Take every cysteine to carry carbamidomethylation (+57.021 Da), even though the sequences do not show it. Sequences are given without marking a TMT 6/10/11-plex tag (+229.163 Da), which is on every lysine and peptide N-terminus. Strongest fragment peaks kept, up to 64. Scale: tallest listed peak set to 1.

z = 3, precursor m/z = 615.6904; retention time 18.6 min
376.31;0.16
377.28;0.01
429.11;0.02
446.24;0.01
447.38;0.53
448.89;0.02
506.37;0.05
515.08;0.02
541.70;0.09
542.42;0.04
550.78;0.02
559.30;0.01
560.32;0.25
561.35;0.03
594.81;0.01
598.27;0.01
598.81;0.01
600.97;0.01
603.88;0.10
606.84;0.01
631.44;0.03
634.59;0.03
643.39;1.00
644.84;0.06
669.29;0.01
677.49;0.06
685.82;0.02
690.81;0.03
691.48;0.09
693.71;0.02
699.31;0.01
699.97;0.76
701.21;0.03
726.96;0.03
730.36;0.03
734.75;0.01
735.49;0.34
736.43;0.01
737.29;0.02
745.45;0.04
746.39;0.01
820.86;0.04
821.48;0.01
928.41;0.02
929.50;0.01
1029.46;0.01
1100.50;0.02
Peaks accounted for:
| m/z | ion |
|---|---|
| 376.31 | y1 +K |
| 447.38 | y2 +A |
| 560.32 | y3 +I |
| 631.44 | y4 +A |
| 745.45 | y5 +N |
| 730.36 | b5 |
| 1100.50 | b9 |
| 550.78 | b9 2+ |
| 643.39 | b11 2+ +NA |
| 699.97 | b12 2+ +I |
| 735.49 | b13 2+ +A |
| 506.37 | b8-H2O 2+ |
| 541.70 | b9-H2O 2+ |
| 690.81 | b12-H2O 2+ |
| 377.28 | y1 isotope |
| 561.35 | y3 isotope |
| 746.39 | y5 isotope |
Top candidate: LTGDNPTTANAIAK (secure)
PTMs: only the fixed ones; Molecular formula: C74[13C]8H139N19[15N]2O26; Theoretical neutral mass: 1844.0409 Da; Precursor error: +4.6 ppm; Share of listed intensity explained: 81%; Bond coverage: 6 of 13; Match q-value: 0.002; Protein: Copper-exporting P-type ATPase (copA, Q8XD24); Position in protein: 672-685; Taxon: Escherichia coli; Termini: one end was not made by the enzyme; Residues the ladder does not order: L1-N5, P6-A9

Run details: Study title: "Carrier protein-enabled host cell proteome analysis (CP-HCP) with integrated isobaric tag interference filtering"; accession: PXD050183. The biological source of the sample is Escherichia coli. Protease for the digest: trypsin. Data were collected with CID fragmentation on Orbitrap Fusion. MS2 resolution: low (0.5 m/z tolerance).